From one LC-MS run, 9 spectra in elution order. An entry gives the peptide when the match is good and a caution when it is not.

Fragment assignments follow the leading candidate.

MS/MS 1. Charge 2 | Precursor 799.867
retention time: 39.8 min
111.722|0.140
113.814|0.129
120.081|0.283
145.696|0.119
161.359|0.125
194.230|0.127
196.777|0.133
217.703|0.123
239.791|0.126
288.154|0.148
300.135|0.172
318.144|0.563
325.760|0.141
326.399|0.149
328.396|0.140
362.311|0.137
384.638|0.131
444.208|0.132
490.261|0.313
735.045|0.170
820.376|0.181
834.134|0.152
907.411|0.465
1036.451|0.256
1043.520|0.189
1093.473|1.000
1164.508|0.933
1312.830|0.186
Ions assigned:
120.081: imm. F
288.154: int(STV)
318.144: b3-H2O
490.261: y4
820.376: y8
907.411: y9
1036.451: y10
1093.473: y11
1164.508: y12
Top hit: FSTVAGESGSADTVRD
Certainty: probable
Elemental formula: C65H103N19O28 | Share of listed intensity explained: 60% | Cleavages seen: 6 of 15 | Precursor neutral mass: 1597.719 Da | Peptide ends: one end was not made by the enzyme

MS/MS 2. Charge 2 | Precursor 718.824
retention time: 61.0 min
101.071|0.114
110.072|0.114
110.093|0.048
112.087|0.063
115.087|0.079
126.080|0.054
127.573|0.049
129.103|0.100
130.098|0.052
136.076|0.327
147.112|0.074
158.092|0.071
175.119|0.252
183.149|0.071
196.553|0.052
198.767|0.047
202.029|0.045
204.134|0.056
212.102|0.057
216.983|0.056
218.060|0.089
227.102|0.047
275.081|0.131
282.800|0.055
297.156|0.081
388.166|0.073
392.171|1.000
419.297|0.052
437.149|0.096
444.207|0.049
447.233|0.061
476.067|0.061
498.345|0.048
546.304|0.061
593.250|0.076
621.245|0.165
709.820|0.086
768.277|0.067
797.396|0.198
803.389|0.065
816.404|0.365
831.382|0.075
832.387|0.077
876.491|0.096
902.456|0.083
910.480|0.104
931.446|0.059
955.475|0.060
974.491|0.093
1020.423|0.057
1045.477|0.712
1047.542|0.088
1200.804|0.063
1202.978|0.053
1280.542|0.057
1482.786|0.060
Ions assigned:
112.087: imm. R-NH3
136.076: imm. Y
158.092: y1-NH3
175.119: y1
218.060: int(GC(cam))
392.171: y3
593.250: a5
621.245: b5
709.820: p-H2O^2
803.389: a7
816.404: y7
831.382: b7
832.387: b7 13C
955.475: y8-NH3
1045.477: b9
Top hit: C(pyrocam)TGYRPIVDGC(cam)R
Certainty: outside chance
Precursor neutral mass: 1435.633 Da

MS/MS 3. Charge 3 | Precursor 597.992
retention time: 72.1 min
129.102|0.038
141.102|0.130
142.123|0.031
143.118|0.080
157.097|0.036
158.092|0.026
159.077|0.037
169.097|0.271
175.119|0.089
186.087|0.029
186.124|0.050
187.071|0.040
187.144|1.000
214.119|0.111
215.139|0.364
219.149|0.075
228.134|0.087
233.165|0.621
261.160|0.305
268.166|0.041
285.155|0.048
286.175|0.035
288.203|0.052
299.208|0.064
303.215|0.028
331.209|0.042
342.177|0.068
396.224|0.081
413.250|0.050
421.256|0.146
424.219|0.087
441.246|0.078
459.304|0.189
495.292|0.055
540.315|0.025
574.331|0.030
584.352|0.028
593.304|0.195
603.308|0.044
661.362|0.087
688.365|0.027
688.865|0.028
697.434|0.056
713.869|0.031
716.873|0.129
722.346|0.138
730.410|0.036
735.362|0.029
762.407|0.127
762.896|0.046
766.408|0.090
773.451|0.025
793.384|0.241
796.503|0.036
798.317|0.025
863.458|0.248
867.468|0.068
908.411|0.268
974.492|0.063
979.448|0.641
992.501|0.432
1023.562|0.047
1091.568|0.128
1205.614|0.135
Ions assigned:
129.102: y1-H2O
214.119: int(VGG)
228.134: int(GGL)
233.165: a2
261.160: b2
285.155: int(GLN)
303.215: y2
342.177: int(GGLN)
459.304: y4
574.331: y5
603.308: y11^2
661.362: y6
688.365: y13^2
688.865: y13^2 13C
716.873: y14^2
762.407: y7
766.408: y15^2
863.458: y8
974.492: y9-H2O
992.501: y9
1091.568: y10
1205.614: y11
Top hit: LFVGGLNVETTSDGVRK
Certainty: secure
Elemental formula: C78H130N22O26 | Share of listed intensity explained: 38% | Cleavages seen: 12 of 16 | Precursor neutral mass: 1790.954 Da | Peptide ends: one end was not made by the enzyme

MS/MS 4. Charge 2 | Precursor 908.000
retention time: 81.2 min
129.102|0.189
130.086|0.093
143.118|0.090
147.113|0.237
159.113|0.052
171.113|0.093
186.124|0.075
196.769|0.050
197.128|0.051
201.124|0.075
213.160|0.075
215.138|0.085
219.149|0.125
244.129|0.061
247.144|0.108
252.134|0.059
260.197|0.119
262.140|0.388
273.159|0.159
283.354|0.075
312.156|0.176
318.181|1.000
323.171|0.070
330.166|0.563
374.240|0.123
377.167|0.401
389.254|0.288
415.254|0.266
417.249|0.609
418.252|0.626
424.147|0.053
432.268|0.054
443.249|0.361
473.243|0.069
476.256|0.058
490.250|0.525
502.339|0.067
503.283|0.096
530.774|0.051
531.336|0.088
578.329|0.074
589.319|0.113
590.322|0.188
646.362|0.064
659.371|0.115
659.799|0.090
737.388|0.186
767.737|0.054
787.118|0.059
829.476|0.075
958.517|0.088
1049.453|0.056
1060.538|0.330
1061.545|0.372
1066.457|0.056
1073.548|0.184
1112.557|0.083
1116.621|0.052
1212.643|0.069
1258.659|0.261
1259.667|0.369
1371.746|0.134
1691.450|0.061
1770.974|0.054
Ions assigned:
129.102: y1-H2O
130.086: y1-NH3
147.113: y1
197.128: b2-H2O
215.138: b2
260.197: y2
312.156: b3-H2O
330.166: b3
374.240: y3
415.254: a4
443.249: b4
503.283: y4
659.371: y6
829.476: y8
958.517: y9
1073.548: y10
1212.643: b12
1258.659: y12
1259.667: y12 13C
1371.746: y13
Top hit: ITDIIGKDEGLGVENLK via the M+1 peak
Certainty: secure
Elemental formula: C79H136N20O28 | Share of listed intensity explained: 33% | Cleavages seen: 13 of 16 | Precursor neutral mass: 1813.985 Da (M+1 peak)

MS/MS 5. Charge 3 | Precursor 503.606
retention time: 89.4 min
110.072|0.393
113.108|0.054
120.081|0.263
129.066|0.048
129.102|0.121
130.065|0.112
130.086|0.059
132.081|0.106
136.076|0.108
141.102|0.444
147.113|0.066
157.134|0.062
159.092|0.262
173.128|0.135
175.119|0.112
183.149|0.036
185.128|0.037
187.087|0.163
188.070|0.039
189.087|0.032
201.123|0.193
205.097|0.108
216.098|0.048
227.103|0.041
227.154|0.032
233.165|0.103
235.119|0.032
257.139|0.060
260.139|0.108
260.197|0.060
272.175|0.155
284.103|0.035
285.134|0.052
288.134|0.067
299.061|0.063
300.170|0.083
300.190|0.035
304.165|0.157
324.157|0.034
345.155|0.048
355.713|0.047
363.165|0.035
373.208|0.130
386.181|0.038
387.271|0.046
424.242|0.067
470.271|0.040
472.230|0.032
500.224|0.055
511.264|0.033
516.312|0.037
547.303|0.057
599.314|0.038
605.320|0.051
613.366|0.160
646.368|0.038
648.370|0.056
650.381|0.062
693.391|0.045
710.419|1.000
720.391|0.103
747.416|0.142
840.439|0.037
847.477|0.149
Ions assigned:
110.072: imm. H
120.081: imm. F
159.092: imm. W
175.119: y1
216.098: int(NT)
227.103: int(PE)
235.119: int(HP)
257.139: int(FH-CO)
272.175: a2
285.134: int(FH)
300.170: b2
324.157: int(PPE)
345.155: int(NTF-H2O)
355.713: y6^2
363.165: int(NTF)
386.181: int(TFH)
387.271: y3
424.242: y7^2
500.224: int(NTFH)
516.312: y4
605.320: y10^2
613.366: y5
693.391: y6-NH3
710.419: y6
847.477: y7
Top hit: LWNTFHPPELVR
Certainty: secure
Elemental formula: C72H105N19O17 | Share of listed intensity explained: 50% | Cleavages seen: 7 of 11 | Precursor neutral mass: 1507.796 Da

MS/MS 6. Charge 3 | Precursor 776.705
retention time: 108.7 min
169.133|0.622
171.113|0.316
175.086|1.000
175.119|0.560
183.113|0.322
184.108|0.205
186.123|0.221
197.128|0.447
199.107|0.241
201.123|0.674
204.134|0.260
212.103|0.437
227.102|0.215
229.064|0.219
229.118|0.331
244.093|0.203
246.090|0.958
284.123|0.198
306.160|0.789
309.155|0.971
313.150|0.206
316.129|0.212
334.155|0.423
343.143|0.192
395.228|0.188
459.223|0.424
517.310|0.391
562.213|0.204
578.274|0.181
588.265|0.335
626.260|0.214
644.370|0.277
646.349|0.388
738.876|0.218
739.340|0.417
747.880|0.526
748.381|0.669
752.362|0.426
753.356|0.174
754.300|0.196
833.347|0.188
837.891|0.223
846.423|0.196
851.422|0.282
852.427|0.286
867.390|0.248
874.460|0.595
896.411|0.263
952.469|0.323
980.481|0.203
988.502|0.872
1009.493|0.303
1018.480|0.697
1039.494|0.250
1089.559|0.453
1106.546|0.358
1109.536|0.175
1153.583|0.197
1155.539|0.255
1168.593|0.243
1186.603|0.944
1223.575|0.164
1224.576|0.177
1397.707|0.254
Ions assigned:
175.119: y1
229.064: b2-NH3
246.090: b2
309.155: int(PPN)
313.150: int(NPT)
343.143: b3
459.223: int(PVFD)
517.310: y4
588.265: int(PVFDE)
646.349: y5
738.876: y13-H2O^2
747.880: y13^2
748.381: y13^2 13C
833.347: b7
874.460: y7
988.502: y8
1089.559: y9
1168.593: y10-H2O
1186.603: y10
1397.707: y12
Top hit: MNPVFDEPPNPTNVEETLQR via the M+1 peak
Certainty: secure
Elemental formula: C100H155N27O35S | Share of listed intensity explained: 41% | Cleavages seen: 11 of 19 | Precursor neutral mass: 2327.093 Da (M+1 peak)

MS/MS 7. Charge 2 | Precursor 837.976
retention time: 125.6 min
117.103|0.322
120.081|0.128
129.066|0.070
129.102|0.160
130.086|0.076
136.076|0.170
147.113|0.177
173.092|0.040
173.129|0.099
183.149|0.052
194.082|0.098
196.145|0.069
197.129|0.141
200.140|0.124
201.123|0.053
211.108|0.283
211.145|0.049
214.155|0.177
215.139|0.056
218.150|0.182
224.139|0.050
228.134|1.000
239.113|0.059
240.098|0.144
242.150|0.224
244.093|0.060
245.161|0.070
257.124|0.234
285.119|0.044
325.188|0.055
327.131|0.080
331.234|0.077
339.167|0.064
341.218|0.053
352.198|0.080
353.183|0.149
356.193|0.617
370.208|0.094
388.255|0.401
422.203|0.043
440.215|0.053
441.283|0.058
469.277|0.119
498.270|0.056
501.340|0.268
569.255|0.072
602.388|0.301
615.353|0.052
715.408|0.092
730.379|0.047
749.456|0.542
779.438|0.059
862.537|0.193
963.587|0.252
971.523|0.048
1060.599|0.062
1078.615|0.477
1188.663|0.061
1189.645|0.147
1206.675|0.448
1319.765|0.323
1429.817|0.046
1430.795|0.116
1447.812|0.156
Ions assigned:
120.081: imm. F
129.102: y1-H2O
130.086: y1-NH3
147.113: y1
197.129: int(TI-H2O)
200.140: a2
201.123: y2-NH3
211.108: b2-NH3
214.155: int(QL-CO)
215.139: int(TI)
218.150: y2
228.134: b2
242.150: int(QL)
244.093: int(QD)
257.124: int(QQ)
331.234: y3
339.167: b3-NH3
356.193: b3
370.208: int(QQL)
388.255: y4
441.283: a4
469.277: b4
498.270: int(QQLQ)
501.340: y5
602.388: y6
715.408: y13-H2O^2
749.456: y7
779.438: y14-H2O^2
862.537: y8
963.587: y9
1060.599: y10-H2O
1078.615: y10
1188.663: y11-H2O
1189.645: y11-NH3
1206.675: y11
1319.765: y12
1429.817: y13-H2O
1430.795: y13-NH3
1447.812: y13
Top hit: VQQLQDTIFTLGLAK
Certainty: secure
Elemental formula: C76H127N19O23 | Share of listed intensity explained: 80% | Cleavages seen: 13 of 14 | Precursor neutral mass: 1673.937 Da

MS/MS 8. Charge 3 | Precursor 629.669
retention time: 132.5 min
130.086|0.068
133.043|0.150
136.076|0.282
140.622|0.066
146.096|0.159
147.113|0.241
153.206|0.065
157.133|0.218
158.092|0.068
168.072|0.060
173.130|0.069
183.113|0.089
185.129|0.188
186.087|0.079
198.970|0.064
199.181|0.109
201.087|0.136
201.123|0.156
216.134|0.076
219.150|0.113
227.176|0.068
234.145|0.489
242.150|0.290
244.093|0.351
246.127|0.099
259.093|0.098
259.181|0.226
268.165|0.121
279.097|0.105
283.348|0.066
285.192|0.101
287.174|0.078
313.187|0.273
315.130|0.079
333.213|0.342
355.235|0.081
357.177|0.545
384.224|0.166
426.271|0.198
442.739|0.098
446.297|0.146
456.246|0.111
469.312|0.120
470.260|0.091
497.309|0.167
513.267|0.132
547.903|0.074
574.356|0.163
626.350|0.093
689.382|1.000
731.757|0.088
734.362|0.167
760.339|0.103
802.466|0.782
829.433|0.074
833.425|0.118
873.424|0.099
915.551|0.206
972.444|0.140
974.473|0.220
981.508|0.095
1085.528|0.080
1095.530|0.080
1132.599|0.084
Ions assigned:
130.086: y1-NH3
133.043: imm. C(cam)
147.113: y1
157.133: a2
185.129: b2
199.181: int(LL-CO)
201.087: int(AE)
216.134: y2-H2O
227.176: int(LL)
234.145: y2
242.150: b3
244.093: int(DQ)
259.093: int(EE)
285.192: a4
313.187: b4
333.213: y3
357.177: int(LDQ)
426.271: b5
446.297: y4
456.246: int(DQIV)
469.312: a6
470.260: int(LLDQ)
497.309: b6
574.356: y5
626.350: b7
689.382: y6
802.466: y7
915.551: y8
972.444: b10
1085.528: b11
1132.599: y10
Top hit: LAGALAEEGC(cam)LLDQIVSK
Certainty: favoured
Precursor neutral mass: 1885.985 Da

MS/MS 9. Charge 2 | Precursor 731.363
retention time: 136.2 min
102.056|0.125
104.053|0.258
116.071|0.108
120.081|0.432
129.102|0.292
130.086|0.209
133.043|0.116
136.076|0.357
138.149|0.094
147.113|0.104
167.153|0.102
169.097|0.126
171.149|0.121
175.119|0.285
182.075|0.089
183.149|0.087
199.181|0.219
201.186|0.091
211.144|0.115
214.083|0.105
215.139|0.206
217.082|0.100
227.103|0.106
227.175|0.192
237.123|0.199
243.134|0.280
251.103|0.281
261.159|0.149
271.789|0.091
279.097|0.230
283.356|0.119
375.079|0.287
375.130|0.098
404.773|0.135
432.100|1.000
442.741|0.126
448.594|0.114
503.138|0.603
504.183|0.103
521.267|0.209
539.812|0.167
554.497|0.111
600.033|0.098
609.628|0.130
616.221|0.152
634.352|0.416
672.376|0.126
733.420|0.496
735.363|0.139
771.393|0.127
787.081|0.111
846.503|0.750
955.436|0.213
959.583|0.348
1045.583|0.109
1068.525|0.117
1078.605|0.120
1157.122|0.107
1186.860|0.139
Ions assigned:
133.043: imm. C(cam)
175.119: y1
375.079: b3
432.100: b4
503.138: b5
521.267: y5
616.221: b6
634.352: y6
733.420: y7
846.503: y8
959.583: y9
Top hit: C(pyrocam)C(cam)AGAIIVLTTSGR
Certainty: favoured
Precursor neutral mass: 1460.711 Da

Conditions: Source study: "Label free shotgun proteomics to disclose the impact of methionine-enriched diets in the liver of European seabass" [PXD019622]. The material is from Dicentrarchus labrax. Conditions of this sample: material: liver; time: 85 days of feeding. For digestion, trypsin was used. What were the spectra measured on? Q Exactive.